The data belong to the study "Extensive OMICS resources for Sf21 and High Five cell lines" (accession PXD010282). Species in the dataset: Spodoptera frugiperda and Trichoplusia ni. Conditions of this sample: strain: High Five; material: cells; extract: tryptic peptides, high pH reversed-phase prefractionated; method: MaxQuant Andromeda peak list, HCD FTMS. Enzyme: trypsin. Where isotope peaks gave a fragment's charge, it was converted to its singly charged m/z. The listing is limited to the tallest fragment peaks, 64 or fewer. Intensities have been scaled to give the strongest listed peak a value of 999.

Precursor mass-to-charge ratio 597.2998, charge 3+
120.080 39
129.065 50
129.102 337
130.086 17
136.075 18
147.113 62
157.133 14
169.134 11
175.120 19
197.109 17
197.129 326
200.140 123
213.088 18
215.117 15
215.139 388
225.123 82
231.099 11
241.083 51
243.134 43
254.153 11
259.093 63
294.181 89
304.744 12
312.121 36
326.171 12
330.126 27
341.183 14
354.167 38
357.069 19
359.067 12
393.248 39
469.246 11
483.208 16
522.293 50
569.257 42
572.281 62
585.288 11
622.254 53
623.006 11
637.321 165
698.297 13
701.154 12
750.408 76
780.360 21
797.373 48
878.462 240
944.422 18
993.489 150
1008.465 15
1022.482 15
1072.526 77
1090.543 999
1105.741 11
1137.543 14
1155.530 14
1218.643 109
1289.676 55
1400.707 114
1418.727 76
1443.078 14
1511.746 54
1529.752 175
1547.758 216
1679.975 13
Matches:
1. EIEEAKPN(+0.98)GALDEVFK, firm
PTMs: deamidation on N8; Formula: C79H124N18O29; Theoretical neutral mass: 1788.8782 Da; Cleavages seen: 13 of 15; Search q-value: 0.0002; Precursor neutral mass: 1788.878 Da
Fragment ions:
ion	m/z
y10	1090.543
a2	215.139
y1-H2O	129.102
y3 2+	197.129
y8	878.462
y14	1547.758
y14-H2O	1529.752
y5	637.321
y9	993.489
internal AK	200.140
y13-H2O	1400.707
y11	1218.643
y2	294.181
b2-H2O	225.123
y10-H2O	1072.526
y6	750.408
y13	1418.727
internal EE	259.093
y1	147.113
y12	1289.676
internal EE-H2O	241.083
internal GA	129.065
y4	522.293
b2	243.134
internal PN(+0.98)GALD	569.257
y3	393.248
F immonium	120.080
b3-H2O	354.167
internal PN(+0.98)	213.088
y1-NH3	130.086
b4-H2O	483.208
b10-H2O	1022.482
internal KPN(+0.98)	341.183
internal EE-CO	231.099